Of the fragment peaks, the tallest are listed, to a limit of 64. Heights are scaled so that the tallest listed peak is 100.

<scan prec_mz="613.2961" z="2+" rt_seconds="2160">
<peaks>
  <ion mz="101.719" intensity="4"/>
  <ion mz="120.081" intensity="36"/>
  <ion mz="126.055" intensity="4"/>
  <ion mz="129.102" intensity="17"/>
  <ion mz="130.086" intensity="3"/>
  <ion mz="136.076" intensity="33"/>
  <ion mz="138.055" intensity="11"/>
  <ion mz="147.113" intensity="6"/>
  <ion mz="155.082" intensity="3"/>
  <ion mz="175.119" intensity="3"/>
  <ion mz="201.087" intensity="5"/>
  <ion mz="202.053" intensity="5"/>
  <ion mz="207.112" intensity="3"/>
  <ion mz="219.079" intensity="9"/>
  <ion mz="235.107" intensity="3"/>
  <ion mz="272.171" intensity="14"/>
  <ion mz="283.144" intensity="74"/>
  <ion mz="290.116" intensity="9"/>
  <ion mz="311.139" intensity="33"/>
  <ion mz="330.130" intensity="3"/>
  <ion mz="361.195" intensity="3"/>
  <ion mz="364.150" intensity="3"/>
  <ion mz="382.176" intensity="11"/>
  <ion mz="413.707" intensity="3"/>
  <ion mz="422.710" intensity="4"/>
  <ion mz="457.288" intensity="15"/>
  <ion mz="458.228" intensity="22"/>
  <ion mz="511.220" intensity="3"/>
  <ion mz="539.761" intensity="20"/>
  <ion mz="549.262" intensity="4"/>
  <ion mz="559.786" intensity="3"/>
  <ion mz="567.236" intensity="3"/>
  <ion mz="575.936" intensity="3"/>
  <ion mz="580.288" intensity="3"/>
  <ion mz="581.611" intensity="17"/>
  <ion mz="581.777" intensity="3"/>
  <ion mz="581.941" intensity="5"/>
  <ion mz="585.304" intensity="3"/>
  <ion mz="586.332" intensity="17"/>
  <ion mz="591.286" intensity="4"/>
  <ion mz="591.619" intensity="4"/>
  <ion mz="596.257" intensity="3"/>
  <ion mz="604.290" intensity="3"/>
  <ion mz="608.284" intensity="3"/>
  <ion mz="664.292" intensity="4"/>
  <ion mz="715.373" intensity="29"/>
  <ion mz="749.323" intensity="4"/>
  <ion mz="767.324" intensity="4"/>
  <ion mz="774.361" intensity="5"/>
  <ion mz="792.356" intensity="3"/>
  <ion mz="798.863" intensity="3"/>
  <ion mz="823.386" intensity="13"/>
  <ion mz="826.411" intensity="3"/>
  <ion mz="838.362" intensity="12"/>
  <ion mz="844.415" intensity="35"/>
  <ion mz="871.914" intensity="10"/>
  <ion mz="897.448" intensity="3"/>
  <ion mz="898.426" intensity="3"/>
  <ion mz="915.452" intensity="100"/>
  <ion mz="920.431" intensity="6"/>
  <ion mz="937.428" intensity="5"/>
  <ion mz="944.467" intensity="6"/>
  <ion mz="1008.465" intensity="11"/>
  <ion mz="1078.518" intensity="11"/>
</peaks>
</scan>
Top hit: FYAEEEGKPR (secure, 99%)
Matched intensity: 69%
Bond coverage: 8 of 9
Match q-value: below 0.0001
Precursor neutral mass: 1224.578 Da
Assigned peaks:
Imm-F: 120.08
Imm-Y: 136.08
y1: 175.12
AE internal: 201.09
YA-CO internal: 207.11
YA internal: 235.11
y2: 272.17
a2: 283.14
b2: 311.14
AEE internal: 330.13
YAE internal: 364.15
b3: 382.18
y7-H2O 2+: 413.71
y7 2+: 422.71
y4: 457.29
y8 2+: 458.23
b4: 511.22
y9 2+: 539.76
y5: 586.33
p-H2O 2+: 604.29
y6: 715.37
y7-H2O: 826.41
y7: 844.42
y8-H2O: 897.45
y8-NH3: 898.43
y8: 915.45
y9: 1078.52
Probable co-eluting peptide: AM[+15.9949]AVASEQEM[+15.9949]K, charge 2, m/z 613.77; its peaks: y1 147.11, b2 219.08, b3 290.12, y6 767.32, y7 838.36, y8 937.43, y9 1008.47

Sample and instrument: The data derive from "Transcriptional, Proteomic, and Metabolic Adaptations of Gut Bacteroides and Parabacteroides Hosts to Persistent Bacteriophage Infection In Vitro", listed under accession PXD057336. Proteolysis: trypsin. How were the spectra acquired? On Orbitrap Exploris 480, using HCD.